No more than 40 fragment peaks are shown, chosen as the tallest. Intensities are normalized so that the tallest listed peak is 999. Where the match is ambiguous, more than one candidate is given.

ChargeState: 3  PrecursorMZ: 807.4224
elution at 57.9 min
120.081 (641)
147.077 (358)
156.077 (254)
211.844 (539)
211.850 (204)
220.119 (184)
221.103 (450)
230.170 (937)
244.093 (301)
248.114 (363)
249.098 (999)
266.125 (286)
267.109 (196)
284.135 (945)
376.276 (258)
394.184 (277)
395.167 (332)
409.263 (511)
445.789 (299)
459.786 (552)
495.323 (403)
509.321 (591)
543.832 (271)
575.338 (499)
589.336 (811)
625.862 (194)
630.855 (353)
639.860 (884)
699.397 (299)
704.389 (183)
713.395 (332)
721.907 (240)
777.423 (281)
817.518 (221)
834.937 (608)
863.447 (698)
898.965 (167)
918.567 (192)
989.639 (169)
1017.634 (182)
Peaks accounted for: 147.077 = y(1)+; 284.135 = y(2)+; 817.518 = b(3)+; 409.263 = b(3)++; 918.567 = b(4)+; 459.786 = b(4)++; 1017.634 = b(5)+; 509.321 = b(5)++; 589.336 = b(6)++; 639.860 = b(7)++; 713.395 = b(8)++; 777.423 = b(9)++; 834.937 = b(10)++; 863.447 = b(11)++; 898.965 = b(12)++; 266.125 = y(2)-H2O+; 267.109 = y(2)-NH3+; 394.184 = y(3)-H2O+; 395.167 = y(3)-NH3+; 630.855 = b(7)-H2O++; 704.389 = b(8)-H2O++; 989.639 = a(5)+; 244.093 = QD internal; 120.081 = imm. F; 230.170 = intact tag
Potential peptides:
  [TMT6plex]-K[TMT6plex]TETVC[Carbamidomethyl]TFQDGALVQHQ: confident
Modifications: a TMT 6/10/11-plex tag on the N-terminus, a TMT 6/10/11-plex tag on K1 and carbamidomethylation on C6 | Elemental formula: C99[13C]8H172N26[15N]2O33S | Theoretical neutral mass: 2419.2571 Da | Matched intensity: 67% | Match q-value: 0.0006 | Residues whose order the peaks leave open: K1-E3, L13-Q15

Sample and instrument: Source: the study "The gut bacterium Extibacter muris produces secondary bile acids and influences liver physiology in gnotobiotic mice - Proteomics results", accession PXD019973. Source species: Mus musculus. Experimental condition: material: liver. The sample was digested using trypsin. Data were collected on Q Exactive HF.